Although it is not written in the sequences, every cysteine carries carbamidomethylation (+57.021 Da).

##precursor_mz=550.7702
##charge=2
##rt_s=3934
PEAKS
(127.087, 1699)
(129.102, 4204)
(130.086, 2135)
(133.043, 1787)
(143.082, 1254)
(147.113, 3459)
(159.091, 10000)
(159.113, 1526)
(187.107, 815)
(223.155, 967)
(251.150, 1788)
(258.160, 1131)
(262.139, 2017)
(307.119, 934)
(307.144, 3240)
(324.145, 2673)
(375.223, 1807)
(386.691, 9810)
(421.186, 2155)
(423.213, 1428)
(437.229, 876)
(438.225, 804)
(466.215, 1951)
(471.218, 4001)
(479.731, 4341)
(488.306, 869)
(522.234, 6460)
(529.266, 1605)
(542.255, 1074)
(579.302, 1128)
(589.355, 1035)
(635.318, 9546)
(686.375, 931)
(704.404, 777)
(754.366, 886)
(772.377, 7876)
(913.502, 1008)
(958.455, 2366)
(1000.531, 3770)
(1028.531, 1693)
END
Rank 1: [Carbamyl]-VWHLTNCK
P(correct): 0.90
Mods: carbamylation on the N-terminus
Chemical formula: C48H73N15O13S
Error: +2.3 ppm
Matched intensity: 79%
Source protein: Small ribosomal subunit protein RACK1 (LOC113499550, A0A7E5W5F8)
Measured neutral mass: 1099.526 Da
What each peak is:
| m/z | ion |
|---|---|
| 129.102 | y1-H2O |
| 130.086 | y1-NH3 |
| 133.043 | imm C(cam) |
| 143.082 | b1 |
| 147.113 | y1 |
| 159.091 | imm W |
| 223.155 | internal HL-CO |
| 251.150 | internal HL |
| 307.144 | y2 |
| 324.145 | internal WH |
| 386.691 | y6++ |
| 421.186 | y3 |
| 437.229 | internal WHL |
| 438.225 | a3 |
| 466.215 | b3 |
| 471.218 | y7-NH3++ |
| 479.731 | y7++ |
| 522.234 | y4 |
| 542.255 | p-NH3++ |
| 579.302 | b4 |
| 635.318 | y5 |
| 754.366 | y6-H2O |
| 772.377 | y6 |
| 958.455 | y7 |

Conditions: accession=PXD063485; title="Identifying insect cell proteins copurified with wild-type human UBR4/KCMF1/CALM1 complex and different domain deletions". Organism: Trichoplusia ni. Sample details: strain: High Five cells; material: purified recombinant human UBR4/KCMF1/CALM1 complex with copurified insect proteins; extract: HisTrap affinity and size-exclusion purification. The peptides come from proteins digested with trypsin. Recorded with HCD fragmentation (instrument: Orbitrap Exploris 480).